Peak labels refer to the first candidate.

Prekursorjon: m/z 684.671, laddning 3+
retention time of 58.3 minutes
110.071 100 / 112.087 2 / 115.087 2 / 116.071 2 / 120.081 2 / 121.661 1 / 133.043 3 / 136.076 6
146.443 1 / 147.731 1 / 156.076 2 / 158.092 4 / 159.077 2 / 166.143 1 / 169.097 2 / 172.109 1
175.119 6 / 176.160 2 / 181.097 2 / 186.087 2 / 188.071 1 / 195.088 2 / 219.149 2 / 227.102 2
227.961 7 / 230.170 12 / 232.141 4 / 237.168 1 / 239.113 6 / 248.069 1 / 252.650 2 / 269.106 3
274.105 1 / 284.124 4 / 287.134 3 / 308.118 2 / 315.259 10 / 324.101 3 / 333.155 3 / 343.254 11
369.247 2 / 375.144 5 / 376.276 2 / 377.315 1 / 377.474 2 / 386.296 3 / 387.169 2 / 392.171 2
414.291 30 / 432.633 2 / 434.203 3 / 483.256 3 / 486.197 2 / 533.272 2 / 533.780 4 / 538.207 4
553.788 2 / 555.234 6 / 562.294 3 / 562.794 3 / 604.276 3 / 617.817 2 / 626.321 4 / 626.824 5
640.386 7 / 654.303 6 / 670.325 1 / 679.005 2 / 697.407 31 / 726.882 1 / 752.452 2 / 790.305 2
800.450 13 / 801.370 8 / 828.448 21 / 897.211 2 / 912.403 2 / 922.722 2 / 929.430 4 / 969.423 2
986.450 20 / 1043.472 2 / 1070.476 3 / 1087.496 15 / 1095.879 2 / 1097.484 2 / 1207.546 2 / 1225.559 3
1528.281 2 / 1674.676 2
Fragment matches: y1 at 175.119 | y2 at 232.141 | y3 at 392.171 | y4 at 555.234 | y5 at 654.303 | y6 at 801.370 | y7 at 929.430 | y8 at 986.450 | y9 at 1087.496 | b1 at 343.254 | b2 at 414.291 | b4 at 640.386 | b5 at 697.407 | b6 at 828.448 | b7++ at 483.256 | b8++ at 533.780 | b9++ at 562.294 | b10++ at 626.321 | y1-NH3 at 158.092 | y3-NH3 at 375.144 | y4-NH3 at 538.207 | y7-NH3 at 912.403 | y8-NH3 at 969.423 | y9-NH3 at 1070.476 | a1 at 315.259 | a2 at 386.296 | a6 at 800.450 | int. TG at 159.077 | int. AP at 169.097 | int. GQ at 186.087 | int. PE at 227.102 | int. HT at 239.113 | int. MH at 269.106 | int. PEG at 284.124 | int. TGQ at 287.134 | int. YC(+57.02) at 324.101 | int. GQF at 333.155 | int. TGQF at 434.203 | imm. H at 110.071 | imm. R-NH3 at 112.087 | imm. F at 120.081 | imm. C(cam) at 133.043 | imm. Y at 136.076 | cleaved tag at 230.170 | b9++ M+1 at 562.794 | b10++ M+1 at 626.824
Peptide candidates:
#1 (+229.16)-IAPEGMHTGQFVYC(+57.02)GR [secure]
Modified residues: a TMT 6/10/11-plex tag on the N-terminus and carbamidomethylation on C14
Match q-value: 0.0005
Precursor neutral mass: 2050.991 Da
Termini: one end was not made by the enzyme

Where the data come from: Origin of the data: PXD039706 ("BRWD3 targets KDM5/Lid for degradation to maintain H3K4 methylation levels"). The sample was sourced from Drosophila melanogaster. Sample conditions: material: embryos; time: 18-24 h after egg laying; extract: anti-HA immunoprecipitation; mixed conditions: BRWD3-HA IP and Oregon-R control IP, 3 replicates each. Cleavage enzyme: trypsin. For these measurements the instrument was Orbitrap Fusion and fragmentation was done by HCD.